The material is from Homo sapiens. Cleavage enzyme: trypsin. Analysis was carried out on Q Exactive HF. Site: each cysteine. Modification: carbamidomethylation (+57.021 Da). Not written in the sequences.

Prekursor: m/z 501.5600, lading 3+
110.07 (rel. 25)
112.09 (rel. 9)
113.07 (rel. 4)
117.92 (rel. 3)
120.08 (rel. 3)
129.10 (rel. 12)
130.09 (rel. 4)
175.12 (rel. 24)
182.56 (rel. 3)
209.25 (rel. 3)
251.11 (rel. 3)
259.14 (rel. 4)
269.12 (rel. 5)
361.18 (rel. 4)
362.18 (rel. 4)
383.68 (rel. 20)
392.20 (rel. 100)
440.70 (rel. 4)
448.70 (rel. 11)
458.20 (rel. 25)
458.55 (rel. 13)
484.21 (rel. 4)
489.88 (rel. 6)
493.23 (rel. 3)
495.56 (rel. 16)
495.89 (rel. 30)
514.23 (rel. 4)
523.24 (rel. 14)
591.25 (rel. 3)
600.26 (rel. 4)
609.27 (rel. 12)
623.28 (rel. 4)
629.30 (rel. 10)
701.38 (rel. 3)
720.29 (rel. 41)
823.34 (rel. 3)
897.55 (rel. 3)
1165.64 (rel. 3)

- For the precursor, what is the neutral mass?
  Using (m/z − 1.00728) × 3, the mass is 1501.658 Da.

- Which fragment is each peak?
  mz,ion
175.12,y1 +R
361.18,y3 +GE
259.14,y4++ +R
392.20,y6++ +HE
523.24,y8++ +FN[Deamidated]
609.27,y10++ +GD
458.55,y11+++ +R
458.20,b4
720.29,b6 +FN[Deamidated]
600.26,b10++
629.30,y5-NH3
383.68,y6-NH3++
440.70,y7-H2O++
514.23,y8-H2O++
269.12,b2-NH3
495.56,precursor-H2O+++
495.89,precursor-NH3+++
110.07,H immonium
112.09,R-NH3 immonium
120.08,F immonium

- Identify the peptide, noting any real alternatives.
  ERGDFN[Deamidated]HERGER, 99%